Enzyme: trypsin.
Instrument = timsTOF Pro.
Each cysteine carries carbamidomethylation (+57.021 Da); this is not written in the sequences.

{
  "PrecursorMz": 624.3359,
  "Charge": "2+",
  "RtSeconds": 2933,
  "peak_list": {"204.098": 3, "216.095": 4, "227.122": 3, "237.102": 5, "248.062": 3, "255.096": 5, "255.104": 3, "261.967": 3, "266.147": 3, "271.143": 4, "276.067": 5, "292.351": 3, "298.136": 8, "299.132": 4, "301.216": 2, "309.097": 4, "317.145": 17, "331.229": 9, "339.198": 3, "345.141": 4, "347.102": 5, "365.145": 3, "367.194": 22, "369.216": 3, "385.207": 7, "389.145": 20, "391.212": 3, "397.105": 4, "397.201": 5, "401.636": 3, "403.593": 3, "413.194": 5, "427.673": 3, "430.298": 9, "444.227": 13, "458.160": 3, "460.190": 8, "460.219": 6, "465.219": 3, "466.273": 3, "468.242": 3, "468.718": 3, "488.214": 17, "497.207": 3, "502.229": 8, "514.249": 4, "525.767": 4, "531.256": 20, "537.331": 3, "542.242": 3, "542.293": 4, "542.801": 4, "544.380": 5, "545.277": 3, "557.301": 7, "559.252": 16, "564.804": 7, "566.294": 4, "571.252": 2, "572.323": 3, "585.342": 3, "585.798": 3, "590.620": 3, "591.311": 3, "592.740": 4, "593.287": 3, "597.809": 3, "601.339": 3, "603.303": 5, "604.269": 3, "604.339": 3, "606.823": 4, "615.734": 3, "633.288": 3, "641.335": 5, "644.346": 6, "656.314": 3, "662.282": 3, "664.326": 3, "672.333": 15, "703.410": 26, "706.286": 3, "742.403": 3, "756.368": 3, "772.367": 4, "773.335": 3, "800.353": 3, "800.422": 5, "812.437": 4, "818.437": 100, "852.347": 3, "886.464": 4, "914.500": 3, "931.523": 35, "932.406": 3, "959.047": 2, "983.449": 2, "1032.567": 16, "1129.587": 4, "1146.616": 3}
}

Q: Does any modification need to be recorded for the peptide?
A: The answer is no.

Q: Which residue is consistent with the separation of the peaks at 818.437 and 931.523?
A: The peaks are 113.086 apart, matching leucine or isoleucine (L/I) with residue mass 113.084.

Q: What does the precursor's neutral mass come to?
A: 1246.657 Da; that is (m/z − 1.00728) times 2.

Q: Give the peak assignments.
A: y(3) +AIK = 331.229 | y(4) +V = 430.298 | y(6) +CI = 703.410 | y(7) +D = 818.437 | y(8) +I = 931.523 | y(8)²⁺ = 466.273 | y(9) +T = 1032.567 | y(10) +N = 1146.616 | b(2) +TN = 216.095 | b(3) +T = 317.145 | y(7)-H2O = 800.422 | y(8)-NH3 = 914.500 | y(10)-NH3 = 1129.587 | y(10)-H2O²⁺ = 564.804 | b(3)-H2O = 299.132 | b(4)-NH3 = 413.194 | b(7)-H2O = 800.353 | internal-IDC = 389.145 | internal-CIVA = 444.227 | internal-DCIV = 488.214 | internal-IDCI = 502.229

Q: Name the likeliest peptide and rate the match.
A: TNTIDCIVAIK (99%)